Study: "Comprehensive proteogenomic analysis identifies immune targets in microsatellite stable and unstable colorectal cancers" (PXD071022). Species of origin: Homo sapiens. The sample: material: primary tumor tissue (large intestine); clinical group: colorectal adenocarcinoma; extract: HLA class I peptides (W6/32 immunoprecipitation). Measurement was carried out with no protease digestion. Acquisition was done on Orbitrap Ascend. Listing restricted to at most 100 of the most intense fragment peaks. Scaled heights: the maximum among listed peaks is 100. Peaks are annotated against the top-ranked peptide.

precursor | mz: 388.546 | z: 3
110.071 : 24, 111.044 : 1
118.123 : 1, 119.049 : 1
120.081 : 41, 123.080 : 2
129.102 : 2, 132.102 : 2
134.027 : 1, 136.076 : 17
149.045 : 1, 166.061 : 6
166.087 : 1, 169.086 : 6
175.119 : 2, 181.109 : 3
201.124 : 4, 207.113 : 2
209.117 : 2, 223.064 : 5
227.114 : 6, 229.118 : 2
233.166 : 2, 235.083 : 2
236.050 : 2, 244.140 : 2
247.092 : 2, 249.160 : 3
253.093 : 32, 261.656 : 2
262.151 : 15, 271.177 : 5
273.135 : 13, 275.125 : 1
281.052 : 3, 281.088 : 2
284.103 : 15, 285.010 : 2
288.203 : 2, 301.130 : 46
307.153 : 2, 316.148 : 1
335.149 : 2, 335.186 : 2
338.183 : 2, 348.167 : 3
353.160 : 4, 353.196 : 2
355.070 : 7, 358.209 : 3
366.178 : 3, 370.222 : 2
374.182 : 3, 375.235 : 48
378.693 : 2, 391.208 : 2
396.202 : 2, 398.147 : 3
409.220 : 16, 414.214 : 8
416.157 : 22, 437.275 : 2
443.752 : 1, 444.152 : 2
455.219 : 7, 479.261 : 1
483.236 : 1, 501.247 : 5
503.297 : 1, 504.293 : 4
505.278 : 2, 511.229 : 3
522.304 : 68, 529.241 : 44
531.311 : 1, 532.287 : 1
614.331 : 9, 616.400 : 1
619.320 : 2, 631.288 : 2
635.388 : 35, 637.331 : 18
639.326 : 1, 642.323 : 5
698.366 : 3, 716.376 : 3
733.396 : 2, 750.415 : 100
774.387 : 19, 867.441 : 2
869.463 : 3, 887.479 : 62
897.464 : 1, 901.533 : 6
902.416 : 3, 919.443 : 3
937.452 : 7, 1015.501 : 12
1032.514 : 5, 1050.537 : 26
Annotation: 110.071 = imm H; 120.081 = imm F; 132.102 = y1; 136.076 = imm Y; 201.124 = internal DI-CO; 229.118 = internal DI; 244.140 = internal SR; 249.160 = a2; 253.093 = internal HD; 261.656 = y4++; 271.177 = y2-NH3; 273.135 = internal YH-CO; 288.203 = y2; 301.130 = internal YH; 358.209 = y3-NH3; 366.178 = internal HDI; 375.235 = y3; 391.208 = internal FSR; 396.202 = b3-H2O; 414.214 = b3; 416.157 = internal YHD; 501.247 = a4; 504.293 = y4-H2O; 505.278 = y4-NH3; 511.229 = b4-H2O; 522.304 = y4; 529.241 = b4; 614.331 = a5; 635.388 = y5; 642.323 = b5; 750.415 = y6; 869.463 = y7-H2O; 887.479 = y7; 1015.501 = b8-NH3; 1050.537 = y8
Best hit: LYHDIFSRL
Estimated probability: 0.99
Alternative assignments: none in contention
Mods: none
Calculated mass: 1162.6135 Da
Explained intensity: 74%
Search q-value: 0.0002
Protein: Nuclear factor erythroid 2-related factor 3 (NFE2L3, Q9Y4A8)